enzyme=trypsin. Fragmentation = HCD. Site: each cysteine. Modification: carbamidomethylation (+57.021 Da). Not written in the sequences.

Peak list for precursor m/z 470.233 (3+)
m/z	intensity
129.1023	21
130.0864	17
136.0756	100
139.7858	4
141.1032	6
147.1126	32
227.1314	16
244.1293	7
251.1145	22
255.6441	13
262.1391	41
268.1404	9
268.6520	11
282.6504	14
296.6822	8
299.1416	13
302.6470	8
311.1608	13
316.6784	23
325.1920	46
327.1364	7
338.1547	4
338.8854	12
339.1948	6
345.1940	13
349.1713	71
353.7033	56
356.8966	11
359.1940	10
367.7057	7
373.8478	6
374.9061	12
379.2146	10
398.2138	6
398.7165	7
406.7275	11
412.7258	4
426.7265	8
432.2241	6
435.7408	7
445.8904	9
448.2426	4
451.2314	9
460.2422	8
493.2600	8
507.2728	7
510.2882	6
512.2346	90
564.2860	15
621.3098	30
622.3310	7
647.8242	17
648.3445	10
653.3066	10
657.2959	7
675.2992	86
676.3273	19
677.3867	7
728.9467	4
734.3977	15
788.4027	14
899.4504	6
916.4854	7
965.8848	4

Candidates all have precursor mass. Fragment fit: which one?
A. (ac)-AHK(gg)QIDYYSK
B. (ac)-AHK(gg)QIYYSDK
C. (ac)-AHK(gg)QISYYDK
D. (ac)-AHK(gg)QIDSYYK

Best fit: B

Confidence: 0.99
Peak identities:
y1 147.1126
y2 262.1391
y3 349.1713
y4 512.2346
y5 675.2992
y5++ 338.1547
y6 788.4027
y9++ 648.3445
b2 251.1145
b3 493.2600
b4 621.3098
b4++ 311.1608
b5 734.3977
b5++ 367.7057
y1-H2O 129.1023
y1-NH3 130.0864
y2-H2O 244.1293
y5-H2O 657.2959
b4-NH3++ 302.6470
b5-NH3++ 359.1940
internal YY-CO 299.1416
internal YY 327.1364
imm Y 136.0756